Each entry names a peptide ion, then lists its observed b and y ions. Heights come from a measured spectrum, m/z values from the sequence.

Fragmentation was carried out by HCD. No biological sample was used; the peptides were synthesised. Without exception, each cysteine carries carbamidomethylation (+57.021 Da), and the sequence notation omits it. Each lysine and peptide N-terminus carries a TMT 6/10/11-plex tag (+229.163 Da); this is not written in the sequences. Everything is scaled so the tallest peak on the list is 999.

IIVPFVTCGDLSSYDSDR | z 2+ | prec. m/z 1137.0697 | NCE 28
    (175.119 130) y1
    (290.146 10) y2
    (343.254 290) b1
    (377.178 200) y3
    (456.338 440) b2
    (492.205 20) y4
    (555.407 999) b3
    (742.300 20) y6
    (799.528 40) b5
    (829.332 40) y7
    (859.870 50) y15²⁺
    (898.596 70) b6
    (909.404 20) y16²⁺
    (942.416 140) y8
    (999.644 30) b7
    (1331.723 60) b10
    (1375.543 60) y12
    (1474.611 20) y13
    (1718.733 180) y15
    (1817.801 30) y16
    (1930.885 20) y17

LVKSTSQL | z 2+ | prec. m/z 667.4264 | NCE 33
    (260.160 30) y2
    (343.254 340) b1
    (347.193 30) y3
    (442.323 190) b2
    (443.810 140) b4²⁺
    (494.334 330) b5²⁺
    (535.272 10) y5
    (537.850 430) b6²⁺
    (601.879 999) b7²⁺
    (799.581 30) b3
    (886.613 10) b4
    (892.530 110) y6
    (987.660 20) b5
    (991.599 140) y7
    (1074.692 20) b6

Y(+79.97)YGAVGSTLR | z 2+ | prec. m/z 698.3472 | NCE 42
    (175.119 999) y1
    (288.203 160) y2
    (389.251 90) y3
    (473.200 430) b1
    (476.283 90) y4
    (533.304 220) y5
    (632.373 100) y6
    (636.263 120) b2
    (693.285 360) b3
    (703.410 90) y7
    (760.431 170) y8
    (764.322 709) b4
    (863.390 260) b5
    (920.412 170) b6
    (923.495 260) y9

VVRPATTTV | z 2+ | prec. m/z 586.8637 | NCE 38
    (118.086 160) y1
    (219.134 999) y2
    (320.182 90) y3
    (329.239 639) b1
    (341.234 40) b4²⁺
    (376.753 140) b5²⁺
    (421.229 20) y4
    (427.276 240) b6²⁺
    (428.307 260) b2
    (477.800 330) b7²⁺
    (528.324 509) b8²⁺
    (584.408 130) b3
    (589.319 140) y6
    (745.420 60) y7
    (752.498 20) b5
    (844.489 210) y8
    (853.546 30) b6
    (954.593 50) b7
    (1055.641 20) b8

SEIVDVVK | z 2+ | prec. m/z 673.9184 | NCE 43
    (317.202 330) b1
    (376.276 619) y1
    (446.245 999) b2
    (475.344 270) y2
    (559.329 370) b3
    (574.413 270) y3
    (658.397 140) b4
    (689.440 130) y4
    (773.424 659) b5
    (788.508 80) y5
    (872.493 120) b6
    (901.592 30) y6
    (971.561 40) b7
    (1030.635 10) y7

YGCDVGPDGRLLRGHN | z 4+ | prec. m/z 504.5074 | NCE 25
    (133.061 10) y1
    (308.182 10) y8³⁺
    (378.876 70) y10³⁺
    (393.234 20) b1
    (397.883 120) y11³⁺
    (430.906 70) y12³⁺
    (450.255 50) b2
    (461.770 70) y8²⁺
    (519.284 60) y9²⁺
    (567.810 280) y10²⁺
    (596.326 999) y5
    (610.286 70) b3
    (628.323 30) b15³⁺
    (645.855 120) y12²⁺
    (703.368 70) y13²⁺
    (725.313 400) b4
    (824.381 30) b5
    (881.402 10) b6